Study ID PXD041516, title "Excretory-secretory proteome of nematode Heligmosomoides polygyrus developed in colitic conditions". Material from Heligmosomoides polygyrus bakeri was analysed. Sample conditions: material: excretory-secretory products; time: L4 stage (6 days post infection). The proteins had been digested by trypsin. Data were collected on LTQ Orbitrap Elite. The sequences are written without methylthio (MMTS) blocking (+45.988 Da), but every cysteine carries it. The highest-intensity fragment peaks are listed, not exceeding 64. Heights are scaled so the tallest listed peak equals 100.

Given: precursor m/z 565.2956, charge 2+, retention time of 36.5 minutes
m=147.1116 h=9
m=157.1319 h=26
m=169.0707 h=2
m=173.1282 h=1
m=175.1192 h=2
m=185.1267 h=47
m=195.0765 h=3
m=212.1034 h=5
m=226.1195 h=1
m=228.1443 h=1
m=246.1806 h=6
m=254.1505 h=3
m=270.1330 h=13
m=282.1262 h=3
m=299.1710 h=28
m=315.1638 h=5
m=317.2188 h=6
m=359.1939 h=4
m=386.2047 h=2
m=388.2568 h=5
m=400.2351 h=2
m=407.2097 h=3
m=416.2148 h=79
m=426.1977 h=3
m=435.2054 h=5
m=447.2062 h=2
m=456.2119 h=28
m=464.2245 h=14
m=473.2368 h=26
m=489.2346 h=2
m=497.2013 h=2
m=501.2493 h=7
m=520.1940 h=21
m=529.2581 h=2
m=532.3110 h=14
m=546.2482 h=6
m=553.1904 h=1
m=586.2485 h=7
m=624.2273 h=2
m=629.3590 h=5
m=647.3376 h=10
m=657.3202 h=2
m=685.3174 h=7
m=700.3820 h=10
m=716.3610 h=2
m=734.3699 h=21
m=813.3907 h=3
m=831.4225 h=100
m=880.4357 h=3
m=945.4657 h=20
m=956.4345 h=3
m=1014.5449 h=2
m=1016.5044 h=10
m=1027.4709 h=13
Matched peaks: 147.1116 (y1) | 246.1806 (y2) | 317.2188 (y3) | 388.2568 (y4) | 532.3110 (y6) | 647.3376 (y7) | 734.3699 (y8) | 831.4225 (y9) | 416.2148 (y9 2+) | 945.4657 (y10) | 473.2368 (y10 2+) | 1016.5044 (y11) | 185.1267 (b2) | 299.1710 (b3) | 315.1638 (y7-H2O 2+) | 716.3610 (y8-H2O) | 407.2097 (y9-H2O 2+) | 157.1319 (a2) | 212.1034 (internal NP)
Potential peptides: {"LANPSDGSAAVK": 0.99}
Mods: none; Molecular formula: C47H80N14O18; Theoretical neutral mass: 1128.5775 Da; Matched intensity: 69%; Bonds covered: 10 of 11; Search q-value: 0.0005; Taxon: Heligmosomoides polygyrus; Precursor neutral mass: 1128.577 Da